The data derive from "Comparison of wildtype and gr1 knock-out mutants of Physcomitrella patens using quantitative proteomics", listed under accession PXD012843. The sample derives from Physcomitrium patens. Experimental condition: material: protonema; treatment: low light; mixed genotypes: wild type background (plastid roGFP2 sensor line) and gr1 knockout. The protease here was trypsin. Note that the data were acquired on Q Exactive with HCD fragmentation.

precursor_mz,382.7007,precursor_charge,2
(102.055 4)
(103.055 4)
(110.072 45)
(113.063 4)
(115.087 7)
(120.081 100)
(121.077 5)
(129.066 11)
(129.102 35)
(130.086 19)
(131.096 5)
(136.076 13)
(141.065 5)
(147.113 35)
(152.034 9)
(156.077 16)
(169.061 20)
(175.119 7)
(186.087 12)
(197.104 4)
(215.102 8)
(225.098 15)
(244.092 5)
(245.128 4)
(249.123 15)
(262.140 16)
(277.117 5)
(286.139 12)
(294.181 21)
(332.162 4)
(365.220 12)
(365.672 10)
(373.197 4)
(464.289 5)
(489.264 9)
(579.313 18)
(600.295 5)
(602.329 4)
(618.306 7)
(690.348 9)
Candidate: GQDVAFK (high)
Modifications: none; Elemental formula: C34H53N9O11; Cleavages seen: 5 of 6; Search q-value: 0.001; Protein: PsbP C-terminal domain-containing protein (LOC112274966, A0A2K1L1B1); Location: 120-126; Residues whose order the peaks leave open: G1-Q2
Fragment assignments:
120.081	imm(F)
129.102	y1-H2O
130.086	y1-NH3
147.113	y1
169.061	b2-NH3
186.087	b2
215.102	int DV
244.092	int QD
286.139	int DVA
294.181	y2
365.220	y3
464.289	y4
579.313	y5
690.348	y6-NH3